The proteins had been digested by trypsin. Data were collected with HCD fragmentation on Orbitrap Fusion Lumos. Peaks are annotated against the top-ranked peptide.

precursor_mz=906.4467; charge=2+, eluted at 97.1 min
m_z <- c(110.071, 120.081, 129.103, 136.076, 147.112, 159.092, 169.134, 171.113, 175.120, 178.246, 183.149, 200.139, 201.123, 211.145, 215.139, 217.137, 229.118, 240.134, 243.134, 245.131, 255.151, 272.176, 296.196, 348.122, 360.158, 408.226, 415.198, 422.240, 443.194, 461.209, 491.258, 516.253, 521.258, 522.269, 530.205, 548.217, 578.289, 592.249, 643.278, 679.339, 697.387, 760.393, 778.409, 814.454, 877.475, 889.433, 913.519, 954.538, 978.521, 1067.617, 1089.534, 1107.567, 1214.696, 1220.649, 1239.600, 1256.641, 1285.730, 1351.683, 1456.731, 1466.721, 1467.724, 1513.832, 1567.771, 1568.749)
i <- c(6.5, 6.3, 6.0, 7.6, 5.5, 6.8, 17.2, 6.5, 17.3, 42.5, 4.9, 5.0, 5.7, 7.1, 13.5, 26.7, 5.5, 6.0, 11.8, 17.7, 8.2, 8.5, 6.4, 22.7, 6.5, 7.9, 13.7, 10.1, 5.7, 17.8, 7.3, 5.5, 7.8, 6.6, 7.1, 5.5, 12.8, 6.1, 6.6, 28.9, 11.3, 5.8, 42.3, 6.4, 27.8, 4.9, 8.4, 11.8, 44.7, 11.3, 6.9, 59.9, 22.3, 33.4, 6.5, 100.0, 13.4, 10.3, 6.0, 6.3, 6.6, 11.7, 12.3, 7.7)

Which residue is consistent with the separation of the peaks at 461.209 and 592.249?
The gap is 131.040, which matches methionine (M), residue mass 131.040.

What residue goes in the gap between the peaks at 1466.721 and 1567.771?
The observed gap, 101.050, agrees with the residue mass of threonine (T), 101.048.

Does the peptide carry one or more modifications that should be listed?
Modifications to report: none.

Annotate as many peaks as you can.
175.120 y1 +R, 491.258 y5, 578.289 y6 +S, 679.339 y7 +T, 778.409 y8 +V, 877.475 y9 +V, 978.521 y10 +T, 1107.567 y11 +E, 1220.649 y12 +L, 1351.683 y13 +M, 1466.721 y14 +D, 1567.771 y15 +T, 245.131 b2 +LM, 461.209 b4 +TD, 592.249 b5 +M, 760.393 y8-H2O, 443.194 b4-H2O, 217.137 a2, 201.123 int(TV), 215.139 int(LE-CO), 243.134 int(LE), 348.122 int(MTD), 360.158 int(DML), 1467.724 y14 isotope

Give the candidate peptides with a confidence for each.
* LMTDMLETVVTSGTGTR, 99%

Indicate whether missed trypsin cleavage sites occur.
It has none.

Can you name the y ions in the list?
y1, y5, y6, y7, y8, y9, y10, y11, y12, y13, y14 and y15.

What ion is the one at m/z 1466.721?
The signal at m/z 1466.721 is annotated y14: the last 14 residues (DMLETVVTSGTGTR), charge 1+.